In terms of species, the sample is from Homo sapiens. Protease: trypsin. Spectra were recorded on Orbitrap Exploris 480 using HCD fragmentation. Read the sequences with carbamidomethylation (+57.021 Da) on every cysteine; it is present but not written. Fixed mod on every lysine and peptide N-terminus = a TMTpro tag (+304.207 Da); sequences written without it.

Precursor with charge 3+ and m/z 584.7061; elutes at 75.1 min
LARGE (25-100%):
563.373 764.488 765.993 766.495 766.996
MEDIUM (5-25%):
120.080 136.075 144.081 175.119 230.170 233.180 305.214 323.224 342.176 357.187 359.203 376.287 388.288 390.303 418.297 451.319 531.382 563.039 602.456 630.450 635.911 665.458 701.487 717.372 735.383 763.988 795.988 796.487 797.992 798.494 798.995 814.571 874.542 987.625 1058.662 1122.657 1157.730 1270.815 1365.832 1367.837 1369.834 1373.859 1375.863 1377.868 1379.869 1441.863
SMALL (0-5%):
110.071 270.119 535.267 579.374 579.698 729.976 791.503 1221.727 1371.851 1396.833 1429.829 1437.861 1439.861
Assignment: LIVALM[Oxidation]KPSR - almost certain
Formula: C67[13C]14H144N16[15N]4O19S
Calculated mass: 1751.0988 Da
Explained intensity: 40%
Observed mass: 1751.096 Da
Order taken from the database: P8-S9
Matched peaks: prec-CH4SO+++ (563.373) | b1 (418.297) | y8-CH4SO (1157.730) | y7-CH4SO (1058.662) | b4 (701.487) | b2 (531.382) | whole tag (305.214) | b3 (630.450) | y3 (359.203) | y9-CH4SO (1270.815) | y5-CH4SO (874.542) | y1 (175.119) | y6-CH4SO (987.625) | y3-NH3 (342.176) | b5 (814.571) | a1 (390.303) | a3 (602.456) | y7 (1122.657) | y8 (1221.727) | y4 (791.503)